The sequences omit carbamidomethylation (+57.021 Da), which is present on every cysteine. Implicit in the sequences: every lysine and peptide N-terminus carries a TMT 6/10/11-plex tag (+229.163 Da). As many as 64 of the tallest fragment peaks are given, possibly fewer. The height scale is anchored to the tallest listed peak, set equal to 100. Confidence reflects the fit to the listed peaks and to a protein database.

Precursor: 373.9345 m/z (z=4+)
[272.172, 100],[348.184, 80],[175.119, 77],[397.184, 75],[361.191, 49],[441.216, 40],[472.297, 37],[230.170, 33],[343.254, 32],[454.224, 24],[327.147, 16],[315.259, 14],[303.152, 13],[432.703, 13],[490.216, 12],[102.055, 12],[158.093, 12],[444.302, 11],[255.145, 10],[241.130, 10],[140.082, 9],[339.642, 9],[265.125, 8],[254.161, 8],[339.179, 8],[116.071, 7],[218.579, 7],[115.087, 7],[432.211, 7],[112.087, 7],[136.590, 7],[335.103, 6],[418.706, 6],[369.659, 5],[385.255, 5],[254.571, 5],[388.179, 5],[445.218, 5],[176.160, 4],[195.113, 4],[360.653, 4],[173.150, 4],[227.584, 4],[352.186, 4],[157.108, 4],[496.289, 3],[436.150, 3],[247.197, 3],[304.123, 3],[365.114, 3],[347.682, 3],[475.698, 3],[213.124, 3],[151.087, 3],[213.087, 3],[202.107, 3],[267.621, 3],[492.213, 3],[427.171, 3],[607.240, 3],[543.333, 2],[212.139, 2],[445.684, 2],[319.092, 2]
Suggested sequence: LEAPDADELPR and a calcium ion in place of two protons (+37.947 Da), position not fixed by the fragments, probable, 90%
From protein: Aconitate hydratase, mitochondrial (Aco2, Q99KI0)
Residues: 524-534
Protein's organism: Mus musculus
Annotation:
m/z 102.06: imm E
m/z 112.09: imm R-NH3
m/z 136.59: y2^2+
m/z 157.11: y1-H2O
m/z 158.09: y1-NH3
m/z 175.12: y1
m/z 230.17: tag ion
m/z 254.16: y2-H2O
m/z 255.15: y2-NH3
m/z 272.17: y2
m/z 315.26: a1
m/z 343.25: b1
m/z 385.26: y3
m/z 427.17: y7^2+
m/z 444.30: a2
m/z 472.30: b2
m/z 475.70: y8^2+
m/z 496.29: y4-H2O
m/z 543.33: b3

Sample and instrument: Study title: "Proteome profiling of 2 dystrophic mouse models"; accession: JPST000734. Organism of origin: Mus musculus. Sample conditions: strain: C57BL/6 background; material: tibialis anterior muscle; health: mixed: healthy and Duchenne muscular dystrophy models; time: 80 weeks of age; multiplexed genotypes: wild type, mdx, mdx52 (3 mice each); fraction: IEF fraction 09. The digest was prepared with trypsin. Spectra were acquired by HCD fragmentation; the instrument was Q Exactive.